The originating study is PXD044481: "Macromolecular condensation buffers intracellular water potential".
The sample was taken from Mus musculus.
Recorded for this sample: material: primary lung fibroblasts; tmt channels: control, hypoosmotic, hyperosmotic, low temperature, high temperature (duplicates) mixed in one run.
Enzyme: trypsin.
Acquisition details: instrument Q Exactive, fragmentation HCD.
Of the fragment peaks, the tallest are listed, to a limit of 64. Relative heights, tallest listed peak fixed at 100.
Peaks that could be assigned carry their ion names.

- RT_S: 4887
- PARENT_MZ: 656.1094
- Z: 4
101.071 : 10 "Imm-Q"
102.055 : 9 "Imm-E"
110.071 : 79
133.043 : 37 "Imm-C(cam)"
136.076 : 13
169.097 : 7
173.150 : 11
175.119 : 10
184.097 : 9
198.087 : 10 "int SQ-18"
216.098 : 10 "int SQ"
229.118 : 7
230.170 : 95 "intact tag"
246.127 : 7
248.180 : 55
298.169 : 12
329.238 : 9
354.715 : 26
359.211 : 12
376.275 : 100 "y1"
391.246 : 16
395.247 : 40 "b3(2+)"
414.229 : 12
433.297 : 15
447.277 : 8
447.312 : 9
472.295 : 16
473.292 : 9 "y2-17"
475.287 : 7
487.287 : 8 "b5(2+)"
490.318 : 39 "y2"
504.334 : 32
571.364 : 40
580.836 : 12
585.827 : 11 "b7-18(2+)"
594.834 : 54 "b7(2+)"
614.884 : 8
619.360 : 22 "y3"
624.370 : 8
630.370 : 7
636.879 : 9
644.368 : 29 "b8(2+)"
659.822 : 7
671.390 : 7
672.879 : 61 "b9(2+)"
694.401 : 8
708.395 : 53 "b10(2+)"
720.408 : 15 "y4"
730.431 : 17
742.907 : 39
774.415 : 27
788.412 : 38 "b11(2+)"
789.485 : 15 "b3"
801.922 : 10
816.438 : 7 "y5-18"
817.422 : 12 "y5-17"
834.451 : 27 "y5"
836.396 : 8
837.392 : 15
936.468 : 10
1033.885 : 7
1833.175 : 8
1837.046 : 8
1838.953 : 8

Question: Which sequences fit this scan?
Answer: [+229.1629]-SK[+229.1629]DPSSQVGAC[+57.0215]IVNTENK[+229.1629] (prob. 0.99)

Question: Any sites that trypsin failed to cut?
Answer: The enzyme failed to cut after K2, giving a count of 1.

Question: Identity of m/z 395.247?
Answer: You are looking at b3(2+) at m/z 395.247, which corresponds to the first 3 residues (SKD), charge 2+.

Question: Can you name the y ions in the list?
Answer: y1, y2, y3, y4 and y5.

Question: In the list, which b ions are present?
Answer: b3, b5, b7, b8, b9, b10 and b11.